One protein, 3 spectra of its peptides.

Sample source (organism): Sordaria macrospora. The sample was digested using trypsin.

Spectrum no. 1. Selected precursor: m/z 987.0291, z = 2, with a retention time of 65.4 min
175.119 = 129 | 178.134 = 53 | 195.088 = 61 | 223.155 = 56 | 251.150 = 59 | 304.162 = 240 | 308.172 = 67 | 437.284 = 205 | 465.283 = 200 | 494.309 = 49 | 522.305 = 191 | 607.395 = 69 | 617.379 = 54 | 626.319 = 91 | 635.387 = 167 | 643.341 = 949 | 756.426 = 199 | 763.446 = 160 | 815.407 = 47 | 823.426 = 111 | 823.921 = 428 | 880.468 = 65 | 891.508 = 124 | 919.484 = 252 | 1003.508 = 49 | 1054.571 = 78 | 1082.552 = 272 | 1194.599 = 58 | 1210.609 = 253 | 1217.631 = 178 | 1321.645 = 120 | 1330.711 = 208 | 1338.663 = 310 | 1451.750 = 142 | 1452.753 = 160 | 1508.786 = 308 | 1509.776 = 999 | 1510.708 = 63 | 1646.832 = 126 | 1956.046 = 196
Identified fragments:
175.119  y1
304.162  y2
643.341  y5
756.426  y6
919.484  y7
1082.552  y8
1210.609  y9
1338.663  y10
1451.750  y11
1508.786  y12
823.426  y13 2+
465.283  b4
522.305  b5
635.387  b6
763.446  b7
891.508  b8
1054.571  b9
1217.631  b10
1330.711  b11
626.319  y5-NH3
1321.645  y10-NH3
617.379  b6-H2O
437.284  a4
494.309  a5
607.395  a6
195.088  internal HG
223.155  internal LH-CO
251.150  internal LH
308.172  internal LHG
1452.753  y11 13C
Matches: {"LTLHGLQQYYIPLEER": "99%"}

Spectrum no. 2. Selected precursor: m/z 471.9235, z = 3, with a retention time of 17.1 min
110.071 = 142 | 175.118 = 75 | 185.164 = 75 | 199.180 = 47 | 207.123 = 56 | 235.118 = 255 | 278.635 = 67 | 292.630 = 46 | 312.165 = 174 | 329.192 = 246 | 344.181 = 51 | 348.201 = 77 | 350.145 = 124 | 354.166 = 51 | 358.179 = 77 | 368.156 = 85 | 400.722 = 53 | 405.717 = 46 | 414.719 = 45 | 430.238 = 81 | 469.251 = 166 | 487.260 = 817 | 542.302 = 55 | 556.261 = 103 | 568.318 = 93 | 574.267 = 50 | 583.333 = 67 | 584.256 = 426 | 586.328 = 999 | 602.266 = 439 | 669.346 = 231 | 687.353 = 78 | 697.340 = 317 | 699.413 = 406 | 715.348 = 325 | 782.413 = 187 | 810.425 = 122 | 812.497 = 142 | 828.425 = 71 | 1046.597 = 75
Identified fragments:
175.118  y1
329.192  y3
430.238  y4
487.260  y5
586.328  y6
699.413  y7
812.497  y8
1046.597  y10
368.156  b3
602.266  b5
715.348  b6
358.179  b6 2+
828.425  b7
414.719  b7 2+
312.165  y3-NH3
469.251  y5-H2O
568.318  y6-H2O
583.333  y11-H2O 2+
350.145  b3-H2O
584.256  b5-H2O
292.630  b5-H2O 2+
697.340  b6-H2O
810.425  b7-H2O
405.717  b7-H2O 2+
574.267  a5
687.353  a6
207.123  internal HP-CO
235.118  internal HP
348.201  internal PHI
110.071  imm H
Matches: {"ETHPHIIVGTPGR": "99%"}

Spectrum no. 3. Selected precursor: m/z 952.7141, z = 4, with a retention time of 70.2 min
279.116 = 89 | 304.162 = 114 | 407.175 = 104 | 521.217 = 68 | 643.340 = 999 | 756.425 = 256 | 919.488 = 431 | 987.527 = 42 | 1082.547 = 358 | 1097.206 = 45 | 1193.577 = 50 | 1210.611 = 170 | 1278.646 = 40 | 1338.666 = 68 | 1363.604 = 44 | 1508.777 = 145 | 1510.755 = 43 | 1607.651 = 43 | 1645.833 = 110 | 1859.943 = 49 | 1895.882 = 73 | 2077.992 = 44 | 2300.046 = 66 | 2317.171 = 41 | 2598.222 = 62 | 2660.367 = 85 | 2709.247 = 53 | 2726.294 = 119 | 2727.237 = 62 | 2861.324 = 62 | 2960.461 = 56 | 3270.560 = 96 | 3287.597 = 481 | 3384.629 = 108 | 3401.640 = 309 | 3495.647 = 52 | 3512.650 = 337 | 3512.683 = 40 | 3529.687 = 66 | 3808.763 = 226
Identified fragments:
304.162  y2
643.340  y5
756.425  y6
919.488  y7
1082.547  y8
1210.611  y9
1338.666  y10
1508.777  y12
1645.833  y13
1859.943  y15
2660.367  y22
2960.461  y24
3287.597  y27
3401.640  y28
3529.687  y29
279.116  b2
407.175  b3
521.217  b4
2300.046  b19
2598.222  b22
2726.294  b23
1193.577  y9-NH3
3270.560  y27-NH3
3384.629  y28-NH3
3512.683  y29-NH3
2709.247  b23-NH3
Matches: {"FMQNPTEHYVDEDTKLTLHGLQQYYIPLEER": "99%"}

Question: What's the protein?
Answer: ATP-dependent RNA helicase SUB2 (SMACR_05233, A0A8S8ZT97).

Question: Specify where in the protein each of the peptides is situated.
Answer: ETHPHIIVGTPGR (170-182), FMQNPTEHYVDEDTKLTLHGLQQYYIPLEER (249-279), LTLHGLQQYYIPLEER (264-279).

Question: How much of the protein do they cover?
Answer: The protein has 434 residues and they cover 44 of them (10%).